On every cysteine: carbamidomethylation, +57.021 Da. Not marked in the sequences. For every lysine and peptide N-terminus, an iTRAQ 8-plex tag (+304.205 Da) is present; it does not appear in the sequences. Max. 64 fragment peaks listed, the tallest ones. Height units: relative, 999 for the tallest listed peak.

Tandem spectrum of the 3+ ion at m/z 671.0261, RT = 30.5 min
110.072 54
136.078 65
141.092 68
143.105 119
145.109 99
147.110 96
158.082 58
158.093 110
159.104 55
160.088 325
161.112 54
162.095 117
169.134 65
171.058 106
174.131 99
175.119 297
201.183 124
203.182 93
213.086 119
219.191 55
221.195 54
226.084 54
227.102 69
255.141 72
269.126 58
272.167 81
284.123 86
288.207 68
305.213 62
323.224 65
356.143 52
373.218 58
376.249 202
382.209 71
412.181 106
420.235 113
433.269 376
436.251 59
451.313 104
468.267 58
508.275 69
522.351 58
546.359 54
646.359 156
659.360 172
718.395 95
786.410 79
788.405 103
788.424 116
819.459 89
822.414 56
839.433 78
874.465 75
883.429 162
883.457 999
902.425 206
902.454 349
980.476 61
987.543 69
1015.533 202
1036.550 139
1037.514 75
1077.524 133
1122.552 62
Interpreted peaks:
m/z 175.119: y1
m/z 272.167: y2
m/z 373.218: y3
m/z 786.410: y7
m/z 883.457: y8
m/z 376.249: b1
m/z 433.269: b2
m/z 659.360: b4
m/z 788.405: b5
m/z 902.454: b6
m/z 1015.533: b7
m/z 158.093: y1-17
m/z 255.141: y2-17
m/z 987.543: a7
m/z 213.086: PD internal
m/z 227.102: PE internal
m/z 284.123: GPE internal
m/z 356.143: PEE internal
m/z 412.181: PDAQ internal
m/z 305.213: cleaved tag
Best candidate: AGPEENLIPDAQVTPR, confident, 99%
Calculated monoisotopic mass: 2010.0689 Da
Precursor mass error: -6.2 ppm
Explained intensity: 48%
Protein: Fibulin-2 (Fbln2, P37889)
Position in protein: 320-335

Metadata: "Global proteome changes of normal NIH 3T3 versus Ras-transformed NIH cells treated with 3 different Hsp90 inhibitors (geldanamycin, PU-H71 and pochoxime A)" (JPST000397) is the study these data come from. Source organism: Mus musculus. Sample details: material: cultured fibroblast cells; time: 24 h treatment; medium: DMEM with 10% fetal bovine serum; mixed in run: normal NIH-3T3 and Ras-transformed NIH-3T3 cells treated with vehicle (DMSO), geldanamycin, PU-H71 or pochoxime A. Digest: trypsin. The spectra were recorded on TripleTOF 5600.